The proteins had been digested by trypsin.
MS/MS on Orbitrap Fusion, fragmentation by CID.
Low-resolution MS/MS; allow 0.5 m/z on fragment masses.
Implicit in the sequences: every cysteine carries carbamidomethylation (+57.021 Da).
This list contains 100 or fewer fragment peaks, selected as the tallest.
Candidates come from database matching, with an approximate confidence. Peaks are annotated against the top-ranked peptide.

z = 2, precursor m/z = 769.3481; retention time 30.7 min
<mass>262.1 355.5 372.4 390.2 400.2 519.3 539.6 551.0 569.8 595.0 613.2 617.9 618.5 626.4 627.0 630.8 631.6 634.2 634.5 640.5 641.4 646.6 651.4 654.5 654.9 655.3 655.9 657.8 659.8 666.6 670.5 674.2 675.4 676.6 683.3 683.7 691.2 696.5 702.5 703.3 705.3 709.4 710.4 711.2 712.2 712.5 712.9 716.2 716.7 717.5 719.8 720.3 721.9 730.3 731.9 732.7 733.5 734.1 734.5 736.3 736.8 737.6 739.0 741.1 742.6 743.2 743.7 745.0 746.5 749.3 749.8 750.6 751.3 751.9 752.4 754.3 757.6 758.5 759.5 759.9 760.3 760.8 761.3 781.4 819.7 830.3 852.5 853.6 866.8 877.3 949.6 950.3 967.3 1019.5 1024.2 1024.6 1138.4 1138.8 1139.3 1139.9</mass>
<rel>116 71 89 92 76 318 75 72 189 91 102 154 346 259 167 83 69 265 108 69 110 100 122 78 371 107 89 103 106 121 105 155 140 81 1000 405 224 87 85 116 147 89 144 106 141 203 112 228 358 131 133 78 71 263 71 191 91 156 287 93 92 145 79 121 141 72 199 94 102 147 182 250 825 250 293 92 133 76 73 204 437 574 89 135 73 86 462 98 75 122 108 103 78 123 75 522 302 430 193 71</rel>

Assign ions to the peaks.
262.1 [y2 +SR], 390.2 [y3 +K], 519.3 [y4 +E], 634.2 [y5 +D], 781.4 [y6 +F], 852.5 [y7 +A], 1024.6 [y9 +GD], 1138.8 [y10 +N], 683.3 [y12^2+ +NI], 741.1 [y13^2+ +D], 400.2 [b4], 1019.5 [b10], 731.9 [y13-18^2+], 372.4 [y3-18 or a4], 760.8 [precursor-18^2+], 853.6 [y7 isotope]

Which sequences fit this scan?
GDNINGDAFDEKSR
Estimated probability: 0.99

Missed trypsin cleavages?
1 in total, after K12.

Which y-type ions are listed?
y2, y3, y4, y5, y6, y7, y9, y10, y12 and y13.

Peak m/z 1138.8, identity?
m/z 1138.8 is assigned as y10, that is, the last 10 residues (NGDAFDEKSR), charge 1+.